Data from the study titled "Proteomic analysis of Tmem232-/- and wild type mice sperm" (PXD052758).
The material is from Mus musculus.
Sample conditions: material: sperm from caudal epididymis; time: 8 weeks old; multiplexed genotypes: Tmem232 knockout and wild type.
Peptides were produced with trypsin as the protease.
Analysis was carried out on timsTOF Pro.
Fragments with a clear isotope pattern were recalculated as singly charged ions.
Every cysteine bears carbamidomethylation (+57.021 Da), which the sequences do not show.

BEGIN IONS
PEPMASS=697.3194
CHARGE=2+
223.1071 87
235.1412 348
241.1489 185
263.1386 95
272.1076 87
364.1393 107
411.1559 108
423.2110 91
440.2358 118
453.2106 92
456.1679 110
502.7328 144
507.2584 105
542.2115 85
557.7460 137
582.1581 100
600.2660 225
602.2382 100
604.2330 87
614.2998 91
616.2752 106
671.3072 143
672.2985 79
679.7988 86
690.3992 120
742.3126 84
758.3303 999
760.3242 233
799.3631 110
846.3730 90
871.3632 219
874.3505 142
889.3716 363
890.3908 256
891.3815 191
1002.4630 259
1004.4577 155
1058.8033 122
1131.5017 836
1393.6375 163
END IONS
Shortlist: {"YVEIMSACHQR": "almost certain"}
Modifications: only the fixed ones
Elemental formula: C58H92N18O18S2
Monoisotopic mass: 1392.6278 Da
Error: -2.6 ppm
Explained intensity: 57%
Protein match: Uncharacterized aarF domain-containing protein kinase 5 (Adck5, Q80V03)
Position in protein: 119-129
Taxon: Mus musculus
Explained peaks: a_2 235.1412, b_2 263.1386, y_3-17 423.2110, y_3 440.2358, int SACH 456.1679, y_9-17(2+) 557.7460, y_4 600.2660, y_5 671.3072, y_6 758.3303, y_7-18 871.3632, y_7 889.3716, y_8 1002.4630, y_9 1131.5017, precursor 1393.6375